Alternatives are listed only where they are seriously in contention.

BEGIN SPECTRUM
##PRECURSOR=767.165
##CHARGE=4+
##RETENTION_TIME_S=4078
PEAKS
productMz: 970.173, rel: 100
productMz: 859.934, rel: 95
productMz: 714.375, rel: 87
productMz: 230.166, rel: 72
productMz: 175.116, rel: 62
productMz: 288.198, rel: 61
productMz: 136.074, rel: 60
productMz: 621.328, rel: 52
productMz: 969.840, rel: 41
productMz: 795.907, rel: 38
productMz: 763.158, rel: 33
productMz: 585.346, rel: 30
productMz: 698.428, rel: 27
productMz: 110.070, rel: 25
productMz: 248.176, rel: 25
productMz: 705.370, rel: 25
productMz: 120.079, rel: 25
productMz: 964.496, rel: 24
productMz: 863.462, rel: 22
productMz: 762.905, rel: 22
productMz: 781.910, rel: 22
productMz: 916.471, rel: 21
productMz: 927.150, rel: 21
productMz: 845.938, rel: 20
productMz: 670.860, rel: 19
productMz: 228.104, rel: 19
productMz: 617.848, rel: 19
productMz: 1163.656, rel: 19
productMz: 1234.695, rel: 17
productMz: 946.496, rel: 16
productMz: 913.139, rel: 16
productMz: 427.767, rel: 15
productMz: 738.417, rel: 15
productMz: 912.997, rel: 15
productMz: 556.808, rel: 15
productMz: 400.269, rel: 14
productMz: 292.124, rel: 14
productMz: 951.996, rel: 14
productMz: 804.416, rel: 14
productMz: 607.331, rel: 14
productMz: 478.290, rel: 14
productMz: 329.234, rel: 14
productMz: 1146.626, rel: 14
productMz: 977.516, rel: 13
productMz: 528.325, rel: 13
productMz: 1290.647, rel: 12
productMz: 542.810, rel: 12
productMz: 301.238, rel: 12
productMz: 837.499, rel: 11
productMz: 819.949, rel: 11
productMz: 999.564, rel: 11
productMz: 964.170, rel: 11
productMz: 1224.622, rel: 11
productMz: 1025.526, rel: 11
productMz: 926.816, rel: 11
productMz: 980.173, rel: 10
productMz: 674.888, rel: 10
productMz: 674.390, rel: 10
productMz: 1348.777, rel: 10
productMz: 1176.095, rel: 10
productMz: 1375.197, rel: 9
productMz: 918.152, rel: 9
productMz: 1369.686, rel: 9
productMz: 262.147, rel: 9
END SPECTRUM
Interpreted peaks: y_1 175.116, y_2 288.198, y_7 1163.656, y_8 1234.695, y_8^2 617.848, y_9^2 674.390, y_10^2 738.417, y_11^2 819.949, y_12^2 863.462, y_13^2 912.997, y_14^2 977.516, y_21^3 913.139, b_1 329.234, b_2 400.269, b_3 528.325, b_4 585.346, b_5 698.428, b_6^2 427.767, b_8^2 556.808, b_9^2 621.328, b_10^2 670.860, b_11^2 714.375, b_12^2 795.907, b_13^2 859.934, b_14^2 916.471, b_15^2 951.996, b_16^2 1025.526, b_20^3 926.816, y_6-NH3 999.564, y_7-NH3 1146.626, y_17-NH3^2 1176.095, b_6-NH3 837.499, b_9-NH3 1224.622, b_11-H2O^2 705.370, a_1 301.238, prec-NH3^4 762.905, int(YQ) 292.124, imm. F 120.079, imm. Y 136.074, intact tag 230.166, y_9^2 13C 674.888, prec-NH3^4 13C 763.158, b_20^3 13C 927.150
Peptide: [TMT6plex]-VAQGIREEEVSYQLAFNK[TMT6plex]QELR
Certainty: 99%
Not ruled out: none in contention
PTMs: a TMT 6/10/11-plex tag on the N-terminus and a TMT 6/10/11-plex tag on K18
Calculated mass: 3064.6711 Da
Matched intensity: 72%
Bond coverage: 17 of 21
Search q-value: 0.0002
Protein's organism: Mus musculus
Order not fixed by the main ion series: N17-E20

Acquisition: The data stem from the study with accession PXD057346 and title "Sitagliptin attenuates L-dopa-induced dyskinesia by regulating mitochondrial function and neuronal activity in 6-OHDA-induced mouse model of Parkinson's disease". The sample under study is from Mus musculus. Sample conditions: run type: fraction series; material: striatum; mixed conditions: vehicle + L-dopa and sitagliptin + L-dopa; fraction: fraction 03. enzyme=trypsin. MS/MS on Orbitrap Exploris 240, fragmentation by HCD.